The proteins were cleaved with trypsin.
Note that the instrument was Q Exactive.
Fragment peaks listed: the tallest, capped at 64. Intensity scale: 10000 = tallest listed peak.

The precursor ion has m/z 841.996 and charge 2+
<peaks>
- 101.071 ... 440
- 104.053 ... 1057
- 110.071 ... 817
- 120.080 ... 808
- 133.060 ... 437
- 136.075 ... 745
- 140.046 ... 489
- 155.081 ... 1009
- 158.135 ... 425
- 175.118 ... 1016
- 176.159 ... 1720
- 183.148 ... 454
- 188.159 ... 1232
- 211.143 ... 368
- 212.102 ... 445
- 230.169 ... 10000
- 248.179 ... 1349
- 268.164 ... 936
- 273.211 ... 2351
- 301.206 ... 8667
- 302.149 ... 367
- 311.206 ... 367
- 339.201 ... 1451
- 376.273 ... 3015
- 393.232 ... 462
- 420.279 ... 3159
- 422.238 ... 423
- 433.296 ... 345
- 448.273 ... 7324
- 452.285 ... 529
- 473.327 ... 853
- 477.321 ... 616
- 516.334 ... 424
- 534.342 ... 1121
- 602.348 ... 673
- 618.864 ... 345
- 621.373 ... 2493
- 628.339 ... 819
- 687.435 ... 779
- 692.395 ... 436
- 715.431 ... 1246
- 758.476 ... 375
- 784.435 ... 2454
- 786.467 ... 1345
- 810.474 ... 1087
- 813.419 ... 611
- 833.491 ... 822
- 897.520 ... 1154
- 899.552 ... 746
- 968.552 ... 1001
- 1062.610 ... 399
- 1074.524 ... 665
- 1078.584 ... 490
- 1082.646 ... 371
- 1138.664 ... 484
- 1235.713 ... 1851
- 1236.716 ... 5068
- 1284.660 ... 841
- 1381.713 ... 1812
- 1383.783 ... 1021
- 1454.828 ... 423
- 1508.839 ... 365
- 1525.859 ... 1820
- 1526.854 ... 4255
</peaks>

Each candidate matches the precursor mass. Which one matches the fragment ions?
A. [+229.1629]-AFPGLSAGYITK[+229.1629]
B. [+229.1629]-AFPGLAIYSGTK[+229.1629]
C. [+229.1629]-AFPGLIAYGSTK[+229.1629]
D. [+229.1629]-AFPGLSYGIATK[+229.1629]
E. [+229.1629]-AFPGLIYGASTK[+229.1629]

The answer is B.

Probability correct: 0.99
Peak annotations: 376.273 is y_1, 477.321 is y_2, 534.342 is y_3, 621.373 is y_4, 784.435 is y_5, 897.520 is y_6, 968.552 is y_7, 1138.664 is y_9, 1235.713 is y_10, 301.206 is b_1, 448.273 is b_2, 602.348 is b_4, 715.431 is b_5, 786.467 is b_6, 899.552 is b_7, 1062.610 is b_8, 516.334 is y_3-H2O, 273.211 is a_1, 420.279 is a_2, 687.435 is a_5, 758.476 is a_6, 155.081 is int. PG, 268.164 is int. PGL, 302.149 is int. FPG, 339.201 is int. PGLA, 452.285 is int. PGLAI, 120.080 is immonium F, 136.075 is immonium Y, 230.169 is whole tag